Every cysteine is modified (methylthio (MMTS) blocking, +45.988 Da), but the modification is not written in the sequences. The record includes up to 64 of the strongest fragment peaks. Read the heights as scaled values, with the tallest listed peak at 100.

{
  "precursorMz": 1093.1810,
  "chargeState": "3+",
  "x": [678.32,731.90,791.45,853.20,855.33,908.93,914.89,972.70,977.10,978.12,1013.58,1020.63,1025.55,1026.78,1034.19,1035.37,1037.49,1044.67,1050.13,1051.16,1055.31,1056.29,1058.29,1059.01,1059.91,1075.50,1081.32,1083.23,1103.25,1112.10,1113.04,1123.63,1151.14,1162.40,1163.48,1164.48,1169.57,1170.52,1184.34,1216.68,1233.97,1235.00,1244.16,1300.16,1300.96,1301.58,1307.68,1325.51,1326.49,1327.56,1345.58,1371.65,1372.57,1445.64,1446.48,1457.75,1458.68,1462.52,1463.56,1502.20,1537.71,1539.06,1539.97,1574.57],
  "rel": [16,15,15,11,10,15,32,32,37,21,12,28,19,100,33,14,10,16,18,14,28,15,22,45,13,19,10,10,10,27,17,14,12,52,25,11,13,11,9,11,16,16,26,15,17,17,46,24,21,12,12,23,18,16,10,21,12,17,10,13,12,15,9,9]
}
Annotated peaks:
y7 678.32
y10 +GWL 1034.19
y12 +GA 1162.40
y13 +Y 1325.51
y14 +H 1462.52
y14^2 731.90
y20^2 1112.10
y21^2 +D 1169.57
y22^2 +E 1233.97
y23^2 +F 1307.68
y24^2 +K 1371.65
y24^3 914.89
y26^2 +GD 1457.75
y27^2 +Y 1539.06
y27^3 1026.78
b9 1055.31
b10 +E 1184.34
b16^2 977.10
b20^2 1151.14
b21^2 +W 1244.16
b22^2 +L 1300.96
b26^2 1502.20
b27^2 +A 1537.71
y15-NH3 1574.57
b17^2 or y28-H2O^3 1058.29
y10+i 1035.37
b9+i 1056.29
y12+i 1163.48
y13+i 1326.49
y14+i 1463.56
Matches:
1) SIYGDKFEDENFKLEHYGAGWLSMANAGK	very strong
PTMs: none
Molecular formula: C148H213N37O46S
Mass error: +0.8 ppm
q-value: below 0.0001
Measured neutral mass: 3276.521 Da
Order taken from the database: S1-I2, G4-D5, N11-E15, G18-A19, S23-N26, G28-K29

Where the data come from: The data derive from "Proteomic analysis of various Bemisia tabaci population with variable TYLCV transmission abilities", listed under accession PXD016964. Material from Bemisia tabaci was analysed. Adults ground in liquid nitrogen, TCA-acetone precipitation, urea solubilisation, DTT reduction, MMTS blocking, trypsin digestion, SPE desalting; nanoLC C18 on LTQ Orbitrap Velos, top-10 DDA, triplicate injections with blanks. Sample conditions: material: whole adult insects; medium: cotton seedlings. enzyme=trypsin. MS instrument: LTQ Orbitrap Velos. Fragment tolerance: 0.5 m/z.